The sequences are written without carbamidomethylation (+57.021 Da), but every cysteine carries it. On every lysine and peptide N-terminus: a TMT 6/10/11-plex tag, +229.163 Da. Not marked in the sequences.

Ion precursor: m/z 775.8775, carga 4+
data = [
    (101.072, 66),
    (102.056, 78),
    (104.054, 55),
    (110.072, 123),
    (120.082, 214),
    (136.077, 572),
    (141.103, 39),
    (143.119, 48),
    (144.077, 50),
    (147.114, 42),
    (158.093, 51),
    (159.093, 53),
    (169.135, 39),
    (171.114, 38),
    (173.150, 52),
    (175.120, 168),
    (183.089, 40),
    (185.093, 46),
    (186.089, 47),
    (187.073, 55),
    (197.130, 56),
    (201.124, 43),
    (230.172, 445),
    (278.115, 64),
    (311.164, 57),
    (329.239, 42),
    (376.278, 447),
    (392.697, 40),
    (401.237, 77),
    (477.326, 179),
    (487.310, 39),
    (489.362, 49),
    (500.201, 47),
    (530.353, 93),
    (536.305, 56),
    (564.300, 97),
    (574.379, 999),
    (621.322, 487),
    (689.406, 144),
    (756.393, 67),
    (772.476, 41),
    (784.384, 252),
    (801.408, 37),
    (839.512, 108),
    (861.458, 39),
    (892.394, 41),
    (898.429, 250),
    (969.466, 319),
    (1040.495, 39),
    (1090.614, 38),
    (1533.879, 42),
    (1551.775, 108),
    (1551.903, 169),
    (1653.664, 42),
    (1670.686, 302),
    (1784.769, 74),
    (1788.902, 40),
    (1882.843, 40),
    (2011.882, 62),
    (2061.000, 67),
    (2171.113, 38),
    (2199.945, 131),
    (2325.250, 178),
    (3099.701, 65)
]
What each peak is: 376.278 = y1+, 477.326 = y2+, 574.379 = y3+, 689.406 = y4+, 2061.000 = y17+, 401.237 = b2+, 564.300 = b3+, 621.322 = b4+, 784.384 = b5+, 898.429 = b6+, 969.466 = b7+, 1040.495 = b8+, 1670.686 = b14+, 1882.843 = b16+, 2011.882 = b17+, 2199.945 = b19+, 1653.664 = b14-NH3+, 536.305 = a3+, 756.393 = a5+, 158.093 = internal NA-CO, 186.089 = internal NA, 278.115 = internal NY, 102.056 = Imm-E, 104.054 = Imm-M, 136.077 = Imm-Y, 230.172 = tag ion
Putative peptide: GNYGYNAASGEYGDLVEMGVLDPTK and a sodium ion in place of a proton (+21.982 Da), position not fixed by the fragments
Certainty: 90%
Alternative assignments: none close
Source protein: Chaperonin GroEL (groEL, Q0KDR7); Position in protein: 474-498

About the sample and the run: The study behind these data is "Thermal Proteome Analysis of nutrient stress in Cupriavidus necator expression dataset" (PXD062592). Biological source: Cupriavidus necator H16. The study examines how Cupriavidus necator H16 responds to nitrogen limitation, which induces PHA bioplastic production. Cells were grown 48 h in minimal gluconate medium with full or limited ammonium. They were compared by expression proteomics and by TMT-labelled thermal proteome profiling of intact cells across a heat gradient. Sample details: strain: H16; material: cells. Proteins were proteolysed with trypsin. Spectra from Q Exactive. The peak lists were processed by MaxQuant, which moves fragments of known charge to their 1+ m/z.